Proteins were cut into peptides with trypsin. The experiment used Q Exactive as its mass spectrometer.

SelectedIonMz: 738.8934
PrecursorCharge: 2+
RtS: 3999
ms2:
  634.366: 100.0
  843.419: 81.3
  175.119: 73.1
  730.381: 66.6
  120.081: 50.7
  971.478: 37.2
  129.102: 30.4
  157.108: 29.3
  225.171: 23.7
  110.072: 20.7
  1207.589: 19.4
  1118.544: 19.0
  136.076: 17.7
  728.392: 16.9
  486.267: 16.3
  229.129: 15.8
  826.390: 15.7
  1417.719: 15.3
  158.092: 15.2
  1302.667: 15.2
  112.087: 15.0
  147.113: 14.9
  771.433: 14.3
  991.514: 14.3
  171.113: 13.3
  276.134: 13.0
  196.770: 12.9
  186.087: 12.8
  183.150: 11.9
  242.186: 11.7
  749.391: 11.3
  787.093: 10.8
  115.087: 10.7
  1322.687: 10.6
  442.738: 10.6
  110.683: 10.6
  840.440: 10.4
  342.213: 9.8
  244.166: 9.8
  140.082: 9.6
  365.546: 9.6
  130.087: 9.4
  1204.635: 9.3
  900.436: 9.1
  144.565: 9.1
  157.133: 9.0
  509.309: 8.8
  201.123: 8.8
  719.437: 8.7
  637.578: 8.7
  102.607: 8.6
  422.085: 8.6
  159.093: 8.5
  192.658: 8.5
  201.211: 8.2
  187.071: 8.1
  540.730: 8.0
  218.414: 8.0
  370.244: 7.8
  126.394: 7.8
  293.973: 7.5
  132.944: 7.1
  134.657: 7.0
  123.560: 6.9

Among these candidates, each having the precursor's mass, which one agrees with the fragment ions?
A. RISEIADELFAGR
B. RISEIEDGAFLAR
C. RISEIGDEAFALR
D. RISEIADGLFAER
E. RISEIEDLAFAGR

Candidate B. How many b and y ions match? 5 for A, 12 for B, 8 for C, 5 for D and 9 for E.

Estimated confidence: 0.99
Fragment matches: 112.087 (R-NH3 immonium) | 120.081 (F immonium) | 157.108 (y1-H2O+) | 158.092 (y1-NH3+) | 175.119 (y1+) | 201.123 (int IS) | 229.129 (y2-NH3+) | 276.134 (int GAF) | 342.213 (y3-NH3+) | 486.267 (b4+) | 634.366 (y6+) | 728.392 (b6+) | 730.381 (precursor-NH3++) | 749.391 (y7+) | 826.390 (b7-NH3+) | 843.419 (b7+) | 900.436 (b8+) | 971.478 (b9+) | 991.514 (y9+) | 1118.544 (b10+) | 1207.589 (y11+) | 1302.667 (b12+)